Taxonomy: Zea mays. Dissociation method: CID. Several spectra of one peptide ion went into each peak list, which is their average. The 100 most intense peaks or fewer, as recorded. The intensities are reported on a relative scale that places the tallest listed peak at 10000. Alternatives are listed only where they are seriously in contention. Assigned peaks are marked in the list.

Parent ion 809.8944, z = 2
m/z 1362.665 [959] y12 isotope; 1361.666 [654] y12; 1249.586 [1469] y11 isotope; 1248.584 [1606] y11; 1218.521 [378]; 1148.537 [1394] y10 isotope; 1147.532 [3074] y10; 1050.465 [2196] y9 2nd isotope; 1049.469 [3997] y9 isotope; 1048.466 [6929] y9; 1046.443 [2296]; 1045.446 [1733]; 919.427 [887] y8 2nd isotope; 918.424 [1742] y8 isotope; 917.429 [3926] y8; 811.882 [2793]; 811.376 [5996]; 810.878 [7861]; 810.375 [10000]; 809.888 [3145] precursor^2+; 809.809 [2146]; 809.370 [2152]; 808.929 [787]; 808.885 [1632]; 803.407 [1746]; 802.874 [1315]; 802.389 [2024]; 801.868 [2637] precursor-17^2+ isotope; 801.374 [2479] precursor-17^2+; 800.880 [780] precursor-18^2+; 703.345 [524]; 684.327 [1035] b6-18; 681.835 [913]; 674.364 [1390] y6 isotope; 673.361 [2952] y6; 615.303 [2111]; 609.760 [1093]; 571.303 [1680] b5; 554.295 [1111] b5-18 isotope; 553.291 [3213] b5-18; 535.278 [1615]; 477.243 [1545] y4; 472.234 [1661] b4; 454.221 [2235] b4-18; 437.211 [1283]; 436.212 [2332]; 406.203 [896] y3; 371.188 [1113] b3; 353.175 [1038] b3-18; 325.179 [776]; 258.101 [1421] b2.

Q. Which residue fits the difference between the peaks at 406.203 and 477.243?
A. gap=71.040; residue=alanine (A); residue mass=71.037

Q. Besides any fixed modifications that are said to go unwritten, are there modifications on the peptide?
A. No modifications to list.

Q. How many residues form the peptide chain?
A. 14 residues long.

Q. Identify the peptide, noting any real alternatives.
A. EQLTVMDEPVAMQK
Est. probability: 99%

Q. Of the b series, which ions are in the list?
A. b2, b3, b4 and b5.

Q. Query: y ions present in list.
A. y3, y4, y6, y8, y9, y10, y11 and y12.

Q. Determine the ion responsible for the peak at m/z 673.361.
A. What appears at m/z 673.361 is y6, namely the last 6 residues (PVAMQK), charge 1+.